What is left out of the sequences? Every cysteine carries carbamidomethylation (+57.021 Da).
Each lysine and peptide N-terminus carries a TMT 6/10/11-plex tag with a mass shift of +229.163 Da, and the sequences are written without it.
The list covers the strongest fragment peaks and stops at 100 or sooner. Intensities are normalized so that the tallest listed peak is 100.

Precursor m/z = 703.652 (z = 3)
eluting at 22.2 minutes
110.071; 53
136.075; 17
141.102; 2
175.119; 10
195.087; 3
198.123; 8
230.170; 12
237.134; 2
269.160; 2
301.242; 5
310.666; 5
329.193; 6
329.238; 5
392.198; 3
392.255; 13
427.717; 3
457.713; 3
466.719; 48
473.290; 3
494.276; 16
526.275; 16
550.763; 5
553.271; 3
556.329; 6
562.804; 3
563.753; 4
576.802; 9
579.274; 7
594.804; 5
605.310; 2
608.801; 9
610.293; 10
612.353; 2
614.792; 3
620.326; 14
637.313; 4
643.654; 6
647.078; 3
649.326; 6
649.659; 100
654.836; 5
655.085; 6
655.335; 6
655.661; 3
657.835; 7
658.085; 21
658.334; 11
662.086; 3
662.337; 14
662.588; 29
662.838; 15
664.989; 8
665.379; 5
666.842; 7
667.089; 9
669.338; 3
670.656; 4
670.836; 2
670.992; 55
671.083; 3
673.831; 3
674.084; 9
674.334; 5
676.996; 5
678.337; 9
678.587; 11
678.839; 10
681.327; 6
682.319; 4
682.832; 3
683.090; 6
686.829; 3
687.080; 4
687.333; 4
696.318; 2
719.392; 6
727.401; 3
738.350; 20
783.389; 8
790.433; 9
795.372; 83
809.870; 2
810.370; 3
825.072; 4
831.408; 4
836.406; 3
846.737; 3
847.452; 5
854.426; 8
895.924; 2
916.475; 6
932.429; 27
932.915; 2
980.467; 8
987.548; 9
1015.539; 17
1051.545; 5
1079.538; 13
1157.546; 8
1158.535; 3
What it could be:
1. VSGM[Oxidation]YAGS[Phospho]VHGGAGGYGTR, 99%
Modified residues: oxidation on M4 and phosphorylation on S8
Molecular formula: C83[13C]4H135N25[15N]O31PS
Calculated mass: 2107.9349 Da
Explained intensity: 49%
Cleavages seen: 12 of 18
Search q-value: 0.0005
Protein: Keratin 91 (krt91, Q6DHB6)
Protein positions: 34-52
Taxon: Danio rerio
Order taken from the database: S2-G3, G7-V9, G15-T18
Annotation: 175.119 = y1 | 553.271 = y5 | 610.293 = y6 | 681.327 = y7 | 738.350 = y8 | 795.372 = y9 | 932.429 = y10 | 466.719 = y10^2 | 329.238 = b1 | 473.290 = b3 | 620.326 = b4 | 783.389 = b5 | 854.426 = b6 | 457.713 = y10-18^2 | 550.763 = y12-98^2 | 1157.546 = y13-98 | 579.274 = y13-98^2 | 614.792 = y14-98^2 | 696.318 = y15-98^2 | 556.329 = b4-64 | 719.392 = b5-64 | 790.433 = b6-64 | 847.452 = b7-64 | 980.467 = b8-98 | 1079.538 = b9-98 | 608.801 = b10-98^2 | 637.313 = b11-98^2 | 301.242 = a1 | 670.992 = parent-98^3 | 682.319 = parent-64^3 | 195.087 = internal HG | 237.134 = internal VH | 110.071 = Imm-H | 136.075 = Imm-Y | 230.170 = whole tag

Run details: Taxon: Danio rerio. Experimental condition: material: liver; extract: IMAC phosphopeptide enrichment; tmt mix: wild type and elovl6 knockout livers. Digestion protease: trypsin. The measurements used Q Exactive Plus as the mass spectrometer and HCD for fragmentation.